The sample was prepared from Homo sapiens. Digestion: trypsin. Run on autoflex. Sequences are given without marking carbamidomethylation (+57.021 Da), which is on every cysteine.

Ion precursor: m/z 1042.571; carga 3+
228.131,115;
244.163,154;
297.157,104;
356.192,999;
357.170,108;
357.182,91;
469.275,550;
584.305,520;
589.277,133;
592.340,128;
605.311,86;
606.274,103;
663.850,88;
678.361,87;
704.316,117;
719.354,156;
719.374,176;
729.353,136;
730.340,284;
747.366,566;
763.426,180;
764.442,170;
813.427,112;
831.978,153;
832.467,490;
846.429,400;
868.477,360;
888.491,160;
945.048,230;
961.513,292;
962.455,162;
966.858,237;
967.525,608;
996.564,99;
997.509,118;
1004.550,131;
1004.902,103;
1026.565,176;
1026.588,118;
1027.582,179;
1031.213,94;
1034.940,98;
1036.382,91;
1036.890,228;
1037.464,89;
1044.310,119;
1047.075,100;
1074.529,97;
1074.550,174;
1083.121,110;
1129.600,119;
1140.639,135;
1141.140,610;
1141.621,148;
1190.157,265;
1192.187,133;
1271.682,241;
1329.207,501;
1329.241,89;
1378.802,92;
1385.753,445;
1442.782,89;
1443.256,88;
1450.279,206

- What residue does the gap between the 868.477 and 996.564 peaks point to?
  The residue matching the gap of 128.087 is lysine (K), residue mass 128.095.

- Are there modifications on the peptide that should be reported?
  None to report.

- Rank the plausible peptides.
  NLQLDYVDLYLIHFPVSVKPGEEVIPK
Conf.: 0.99
Competing matches: n/a

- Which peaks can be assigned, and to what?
  244.16 y2
868.48 y8
996.56 y9
1378.80 y13
763.43 y14++
831.98 y15++
888.49 y16++
945.05 y17++
1026.59 y18++
1083.12 y19++
1140.64 y20++
1190.16 y21++
1271.68 y22++
1329.21 y23++
1385.75 y24++
966.86 y25+++
1004.55 y26+++
228.13 b2
356.19 b3
469.28 b4
584.31 b5
747.37 b6
846.43 b7
1074.55 b9
1129.60 b19++
729.35 b6-H2O
730.34 b6-NH3
719.37 a6
1036.89 parent-NH3+++